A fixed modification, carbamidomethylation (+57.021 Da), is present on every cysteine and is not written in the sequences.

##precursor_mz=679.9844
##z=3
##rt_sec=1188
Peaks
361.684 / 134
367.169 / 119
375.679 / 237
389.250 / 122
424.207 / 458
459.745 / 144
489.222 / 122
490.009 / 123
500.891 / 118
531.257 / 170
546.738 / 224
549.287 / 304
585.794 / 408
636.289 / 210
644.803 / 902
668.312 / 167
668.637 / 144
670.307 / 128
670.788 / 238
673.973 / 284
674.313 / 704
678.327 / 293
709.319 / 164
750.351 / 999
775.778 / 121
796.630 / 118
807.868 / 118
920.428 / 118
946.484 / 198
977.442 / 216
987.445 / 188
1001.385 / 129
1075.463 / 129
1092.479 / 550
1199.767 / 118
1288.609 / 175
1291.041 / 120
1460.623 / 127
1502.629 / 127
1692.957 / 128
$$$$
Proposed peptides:
* IHQNQEPVDGNQECTLR, 0.99
Molecular formula: C82H132N28O31S
Calculated mass: 2036.9334 Da
Error: -1.0 ppm
Explained intensity: 70%
Bonds covered: 9 of 16
Stretches of unproven order: I1-Q5, N11-Q12, T15-R17
Fragment assignments: 750.351 is b6; 644.803 is y11^2+; 674.313 is prec-17^3+; 1092.479 is y9; 424.207 is b7^2+; 549.287 is y4; 678.327 is y5; 673.973 is prec-18^3+; 375.679 is b6^2+; 546.738 is y9^2+; 977.442 is y8; 636.289 is y11-17^2+; 946.484 is b8; 1288.609 is y11; 531.257 is b9^2+; 709.319 is y12^2+; 1075.463 is y9-17; 389.250 is y3; 489.222 is y8^2+; 367.169 is b6-17^2+; 920.428 is y7

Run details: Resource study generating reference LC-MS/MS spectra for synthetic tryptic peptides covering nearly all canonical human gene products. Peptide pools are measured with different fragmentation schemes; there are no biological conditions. The sample: run type: standard. Fragmentation mode: HCD. The sample consists of synthetic peptides.